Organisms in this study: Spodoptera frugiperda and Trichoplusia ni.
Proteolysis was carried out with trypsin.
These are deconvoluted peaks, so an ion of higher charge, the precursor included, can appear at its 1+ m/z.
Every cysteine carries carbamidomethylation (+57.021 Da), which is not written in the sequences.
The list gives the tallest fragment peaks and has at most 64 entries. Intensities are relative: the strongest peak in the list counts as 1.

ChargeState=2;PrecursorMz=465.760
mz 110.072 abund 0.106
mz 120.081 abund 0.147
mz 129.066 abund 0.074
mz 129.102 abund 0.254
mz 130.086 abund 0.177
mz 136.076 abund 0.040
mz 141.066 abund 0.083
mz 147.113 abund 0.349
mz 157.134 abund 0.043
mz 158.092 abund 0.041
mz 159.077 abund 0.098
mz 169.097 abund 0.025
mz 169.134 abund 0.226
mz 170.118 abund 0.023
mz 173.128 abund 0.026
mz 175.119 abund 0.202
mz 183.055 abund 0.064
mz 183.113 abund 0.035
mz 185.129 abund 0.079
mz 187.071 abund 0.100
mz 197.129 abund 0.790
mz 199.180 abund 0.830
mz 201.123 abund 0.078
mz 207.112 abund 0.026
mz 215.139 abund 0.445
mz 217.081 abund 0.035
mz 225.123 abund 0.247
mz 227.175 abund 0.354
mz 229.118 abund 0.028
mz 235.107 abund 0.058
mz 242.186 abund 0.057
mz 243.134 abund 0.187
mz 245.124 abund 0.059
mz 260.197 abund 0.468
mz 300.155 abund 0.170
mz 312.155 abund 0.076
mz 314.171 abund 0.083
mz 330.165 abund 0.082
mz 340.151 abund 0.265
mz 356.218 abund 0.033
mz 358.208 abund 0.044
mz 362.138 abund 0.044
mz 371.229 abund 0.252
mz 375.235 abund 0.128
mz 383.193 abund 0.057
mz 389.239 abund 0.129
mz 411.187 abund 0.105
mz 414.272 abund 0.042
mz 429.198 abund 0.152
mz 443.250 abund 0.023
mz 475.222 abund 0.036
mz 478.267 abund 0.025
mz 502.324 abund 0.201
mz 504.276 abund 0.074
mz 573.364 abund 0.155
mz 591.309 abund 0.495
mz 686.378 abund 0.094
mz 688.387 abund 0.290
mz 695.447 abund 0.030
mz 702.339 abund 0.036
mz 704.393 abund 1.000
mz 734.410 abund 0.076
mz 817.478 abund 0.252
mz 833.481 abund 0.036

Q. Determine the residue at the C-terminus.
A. Lysine, symbol K.

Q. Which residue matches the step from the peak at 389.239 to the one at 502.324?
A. Here the gap is 113.085, a match for leucine or isoleucine (L/I) with its residue mass of 113.084.

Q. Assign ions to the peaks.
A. 147.113 [y1 +K], 260.197 [y2 +L], 389.239 [y3 +E], 502.324 [y4 +L], 573.364 [y5 +A], 688.387 [y6 +D], 243.134 [b2 +EL], 429.198 [b4 +DA], 129.102 [y1-H2O], 130.086 [y1-NH3], 242.186 [y2-H2O], 371.229 [y3-H2O], 225.123 [b2-H2O], 340.151 [b3-H2O], 411.187 [b4-H2O], 215.139 [a2], 330.165 [a3], 300.155 [int(LDA)], 314.171 [int(ALE)], 356.218 [int(LEL)]

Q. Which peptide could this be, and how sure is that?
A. {"ELDALELK": "secure"}

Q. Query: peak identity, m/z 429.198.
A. m/z 429.198 is b4: the first 4 residues (ELDA), charge 1+.